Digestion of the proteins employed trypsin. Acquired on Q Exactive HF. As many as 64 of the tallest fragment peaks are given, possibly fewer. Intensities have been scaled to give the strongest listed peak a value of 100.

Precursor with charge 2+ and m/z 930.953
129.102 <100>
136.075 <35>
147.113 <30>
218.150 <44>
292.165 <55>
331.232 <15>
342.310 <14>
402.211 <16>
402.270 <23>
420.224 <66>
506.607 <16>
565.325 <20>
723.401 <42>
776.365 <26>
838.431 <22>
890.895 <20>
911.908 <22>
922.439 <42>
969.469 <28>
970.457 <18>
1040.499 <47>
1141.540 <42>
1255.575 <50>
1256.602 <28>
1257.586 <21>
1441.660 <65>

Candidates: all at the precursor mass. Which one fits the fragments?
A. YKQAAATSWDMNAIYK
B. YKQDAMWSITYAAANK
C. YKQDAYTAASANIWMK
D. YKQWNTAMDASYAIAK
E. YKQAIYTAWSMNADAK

D, namely YKQWNTAMDASYAIAK. Matched b and y ions by option: 6 for A, 4 for B, 4 for C, 13 for D and 5 for E.

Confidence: confident
Fragment assignments: 129.10 y1-H2O, 136.08 Y immonium, 147.11 y1, 218.15 y2, 292.17 b2, 331.23 y3, 402.21 b3-H2O, 402.27 y4, 420.22 b3, 565.33 y5, 723.40 y7, 776.37 y14-H2O^2, 838.43 y8, 922.44 prec-NH3^2, 969.47 y9, 1040.50 y10, 1141.54 y11, 1441.66 y13